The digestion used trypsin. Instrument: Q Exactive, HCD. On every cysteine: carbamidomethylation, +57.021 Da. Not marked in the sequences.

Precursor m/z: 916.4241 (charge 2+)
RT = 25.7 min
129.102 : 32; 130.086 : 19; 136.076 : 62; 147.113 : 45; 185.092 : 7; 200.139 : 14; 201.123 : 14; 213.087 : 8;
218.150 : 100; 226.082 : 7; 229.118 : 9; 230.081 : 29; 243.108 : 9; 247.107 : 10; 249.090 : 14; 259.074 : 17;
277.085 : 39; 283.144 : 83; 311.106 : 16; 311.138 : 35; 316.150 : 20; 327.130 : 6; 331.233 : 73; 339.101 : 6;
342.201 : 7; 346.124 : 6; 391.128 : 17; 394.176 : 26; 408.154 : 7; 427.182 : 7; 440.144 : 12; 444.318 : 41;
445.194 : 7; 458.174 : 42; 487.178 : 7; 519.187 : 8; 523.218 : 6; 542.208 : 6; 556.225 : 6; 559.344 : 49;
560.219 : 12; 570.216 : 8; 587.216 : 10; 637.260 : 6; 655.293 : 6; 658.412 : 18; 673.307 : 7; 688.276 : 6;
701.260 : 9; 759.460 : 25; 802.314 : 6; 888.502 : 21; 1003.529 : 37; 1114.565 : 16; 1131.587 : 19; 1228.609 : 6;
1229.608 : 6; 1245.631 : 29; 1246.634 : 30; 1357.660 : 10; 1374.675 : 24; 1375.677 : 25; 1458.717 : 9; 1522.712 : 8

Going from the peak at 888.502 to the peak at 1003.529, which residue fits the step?
The gap comes to 115.027. The residue that fits is aspartate (D), residue mass 115.027.

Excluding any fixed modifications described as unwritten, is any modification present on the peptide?
Yes. Reportable: oxidation on M3.

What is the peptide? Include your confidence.
FYM[Oxidation]ENQDETVDIIAK
Posterior probability: 99%
Runners-up: none close

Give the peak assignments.
y1-H2O (129.102), y1-NH3 (130.086), immonium Y (136.076), y1 (147.113), y2-H2O (200.139), y2-NH3 (201.123), y2 (218.150), internal DI (229.118), internal NQ (243.108), internal M[Oxidation]E-CO (249.090), internal M[Oxidation]E-H2O (259.074), internal M[Oxidation]E (277.085), a2 (283.144), internal YM[Oxidation] (311.106), b2 (311.138), internal TVD (316.150), y3 (331.233), internal DII (342.201), internal DET (346.124), internal M[Oxidation]EN (391.128), b3-CH4SO (394.176), internal YM[Oxidation]E (440.144), y4 (444.318), internal DETV (445.194), b3 (458.174), internal ENQD (487.178), internal M[Oxidation]ENQ (519.187), b4-CH4SO (523.218), y5 (559.344), b4 (587.216), b5-CH4SO (637.260), y6 (658.412), b5 (701.260), y7 (759.460), y8 (888.502), y9 (1003.529), y10-NH3 (1114.565), y10 (1131.587), y11-NH3 (1228.609), y11-NH3 M+1 (1229.608), y11 (1245.631), y11 M+1 (1246.634), y12 (1374.675), y12 M+1 (1375.677)

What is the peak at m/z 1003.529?
m/z 1003.529 represents y9, namely the last 9 residues (DETVDIIAK), charge 1+.